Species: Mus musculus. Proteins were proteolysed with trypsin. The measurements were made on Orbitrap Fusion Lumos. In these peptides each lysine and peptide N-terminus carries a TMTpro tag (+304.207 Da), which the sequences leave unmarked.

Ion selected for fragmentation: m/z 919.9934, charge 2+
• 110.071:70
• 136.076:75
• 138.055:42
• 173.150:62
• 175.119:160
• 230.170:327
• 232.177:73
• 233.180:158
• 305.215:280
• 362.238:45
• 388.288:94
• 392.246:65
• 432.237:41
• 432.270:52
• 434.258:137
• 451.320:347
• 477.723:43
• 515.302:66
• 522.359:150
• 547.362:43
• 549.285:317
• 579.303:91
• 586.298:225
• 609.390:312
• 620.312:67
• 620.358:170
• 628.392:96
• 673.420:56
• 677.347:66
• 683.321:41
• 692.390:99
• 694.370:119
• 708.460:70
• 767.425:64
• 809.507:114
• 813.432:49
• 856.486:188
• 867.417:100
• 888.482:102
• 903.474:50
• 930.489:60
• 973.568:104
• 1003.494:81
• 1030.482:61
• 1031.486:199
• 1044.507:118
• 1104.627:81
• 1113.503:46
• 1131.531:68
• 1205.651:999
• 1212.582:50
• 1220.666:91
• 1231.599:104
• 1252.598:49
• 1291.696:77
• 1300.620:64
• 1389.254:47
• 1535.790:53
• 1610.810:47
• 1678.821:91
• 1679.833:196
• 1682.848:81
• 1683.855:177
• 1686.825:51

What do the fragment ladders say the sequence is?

Since the precursor at m/z 919.9934 has charge 2+, its neutral mass is 1837.972 Da.

Here is the y series, read from the C-terminus and starting from water plus a proton (19.018):
y1 451.320: +432.302 = K(+304.21)
y2 522.359: +71.039 = A
y3 609.390: +87.031 = S
y4 708.460: +99.070 = V
y5 809.507: +101.047 = T
Difference between MH+ and the last y ion: 1029.47 = a gap, not read here

b-ion ladder, read starting at the N-terminus, from a single proton (1.007):
b1 434.258: +433.251 = E with the terminal +304.21
b2 549.285: +115.027 = D
b 677.347: +128.062 = perhaps Q, or A + G (order unknown)
b 867.417: +190.070 = W(+3.99)
b 1030.482: +163.065 = Y
b 1131.531: +101.049 = T

These singly charged ions give only part of the sequence: ED[gap 128.062]W[Trp->Kynurenin]YTVSAK.

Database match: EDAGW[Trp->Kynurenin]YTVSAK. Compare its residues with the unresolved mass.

The gap of 128.062 is AG, calculated 128.059.
Calculated mass 1837.971 Da; observed 1837.972 Da.

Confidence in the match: probable
Peak assignments:
immonium Y	136.076
intact tag	305.215
b1	434.258
y1	451.320
y2	522.359
b2	549.285
y3	609.390
b4	677.347
y10-H2O(2+)	694.370
y4	708.460
y5	809.507
b5	867.417
b6	1030.482
b7	1131.531
b8-H2O	1212.582